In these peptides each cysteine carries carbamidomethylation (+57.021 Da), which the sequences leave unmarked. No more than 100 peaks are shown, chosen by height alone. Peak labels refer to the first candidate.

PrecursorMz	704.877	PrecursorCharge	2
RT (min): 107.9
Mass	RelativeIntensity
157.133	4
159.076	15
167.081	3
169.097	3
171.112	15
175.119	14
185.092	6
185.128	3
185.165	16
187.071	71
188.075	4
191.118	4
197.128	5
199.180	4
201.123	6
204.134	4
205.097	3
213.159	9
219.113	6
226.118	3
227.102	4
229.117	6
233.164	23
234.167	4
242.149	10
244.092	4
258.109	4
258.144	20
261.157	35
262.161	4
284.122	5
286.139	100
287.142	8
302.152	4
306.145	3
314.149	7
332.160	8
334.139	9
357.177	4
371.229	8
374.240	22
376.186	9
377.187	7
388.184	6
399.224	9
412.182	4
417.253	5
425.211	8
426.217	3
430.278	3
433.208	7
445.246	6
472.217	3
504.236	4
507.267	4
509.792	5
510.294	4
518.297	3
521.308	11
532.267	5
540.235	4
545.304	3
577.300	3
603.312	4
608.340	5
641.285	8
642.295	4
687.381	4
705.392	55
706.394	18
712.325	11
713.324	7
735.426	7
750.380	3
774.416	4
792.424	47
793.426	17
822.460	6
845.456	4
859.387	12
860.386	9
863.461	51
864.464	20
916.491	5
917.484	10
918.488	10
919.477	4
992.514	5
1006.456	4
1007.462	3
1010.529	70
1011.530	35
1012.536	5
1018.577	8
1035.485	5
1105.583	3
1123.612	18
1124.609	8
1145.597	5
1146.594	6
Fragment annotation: y2 204.134, y3 261.157, y4 374.240, y5 521.308, y6 608.340, y8 792.424, y9 863.461, y10 1010.529, y11 1123.612, b2 187.071, b3 286.139, b4 399.224, y7-H2O 687.381, y8-H2O 774.416, y9-H2O 845.456, y10-H2O 992.514, a2 159.076, a3 258.144, a4 371.229, int(SP-H2O) 167.081, int(LG) 171.112, int(SP) 185.092, int(VI-CO) 185.165, int(FA-CO) 191.118, int(EV-CO) 201.123, int(VI) 213.159, int(FA) 219.113, int(EV) 229.117, int(FAS) 306.145, int(PSF-H2O) 314.149, int(PSF) 332.160, int(PSFL) 445.246, b2 M+1 188.075, y3 M+1 262.161, b3 M+1 287.142, y8 M+1 793.426, y9 M+1 864.464, y10 M+1 1011.530, y10 M+2 1012.536, y11 M+1 1124.609
Putative peptide: GEVIFASPSFLGGK
Posterior probability: 0.99
PTMs: none
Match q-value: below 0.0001
From protein: Quinoprotein ethanol dehydrogenase (SPO1508, Q5LTA6)
Species: Ruegeria pomeroyi
Probable co-eluting peptide: GALCGTMPADQFFATDSYR, charge 3, m/z 703.31; its peaks: y1 175.119, b3 242.149, y3 425.211, y5 641.285, y6 712.325, y7 859.387, y8 1006.456

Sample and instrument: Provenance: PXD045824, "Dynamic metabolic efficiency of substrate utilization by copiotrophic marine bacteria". The study covers Alteromonas macleodii and Ruegeria pomeroyi DSS-3. Recorded for this sample: strain: DSS-3; material: cells; medium: acetate. Protease for the digest: trypsin. For these measurements the instrument was Orbitrap Fusion.